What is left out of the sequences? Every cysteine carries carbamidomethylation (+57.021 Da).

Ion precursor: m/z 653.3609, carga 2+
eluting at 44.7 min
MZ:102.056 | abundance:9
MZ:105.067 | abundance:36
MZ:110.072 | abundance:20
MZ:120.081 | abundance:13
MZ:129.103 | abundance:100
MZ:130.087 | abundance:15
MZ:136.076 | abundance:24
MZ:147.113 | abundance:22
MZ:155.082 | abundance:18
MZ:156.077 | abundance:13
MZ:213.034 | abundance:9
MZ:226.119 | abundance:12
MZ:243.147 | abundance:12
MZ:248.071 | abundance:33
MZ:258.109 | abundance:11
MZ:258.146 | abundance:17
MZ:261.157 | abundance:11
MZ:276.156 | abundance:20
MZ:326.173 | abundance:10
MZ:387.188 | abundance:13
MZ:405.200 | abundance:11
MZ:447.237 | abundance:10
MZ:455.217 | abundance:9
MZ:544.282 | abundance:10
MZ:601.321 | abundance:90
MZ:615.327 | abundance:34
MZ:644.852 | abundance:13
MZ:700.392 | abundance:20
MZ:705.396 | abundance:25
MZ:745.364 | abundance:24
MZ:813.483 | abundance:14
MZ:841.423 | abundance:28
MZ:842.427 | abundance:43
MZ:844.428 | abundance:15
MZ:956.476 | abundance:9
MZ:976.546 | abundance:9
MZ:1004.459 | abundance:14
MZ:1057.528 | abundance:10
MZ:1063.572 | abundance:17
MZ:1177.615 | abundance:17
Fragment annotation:
imm. E	102.06
y(1)-H2O	129.10
y(1)-NH3	130.09
imm. Y	136.08
y(1)	147.11
b(2)-NH3	226.12
b(2)	243.15
y(2)-H2O	258.15
y(2)	276.16
PVE internal	326.17
y(3)-H2O	387.19
y(3)	405.20
PVEE internal	455.22
y(5)	601.32
y(6)	700.39
b(6)	705.40
y(7)	813.48
y(8)	976.55
y(9)	1063.57
y(10)	1177.62
Rank 1: KNSYLVPVEEK (99%)
Calculated monoisotopic mass: 1304.6976 Da | Precursor error: +7.4 ppm | Share of listed intensity explained: 56% | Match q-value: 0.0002 | Source protein: Peptidase S1 domain-containing protein (NEMVEDRAFT_v1g2158, A7SZF8) | Organism: Nematostella vectensis | Observed mass: 1304.707 Da | Order not shown by the fragments: P7-V8

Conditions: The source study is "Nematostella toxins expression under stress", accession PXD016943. In terms of species, the sample is from Nematostella vectensis. The sample: material: whole polyps (3 females pooled); strain: North Carolina population; treatment: control (20 °C, normal conditions). enzyme=trypsin. Fragmentation: HCD; instrument: Q Exactive.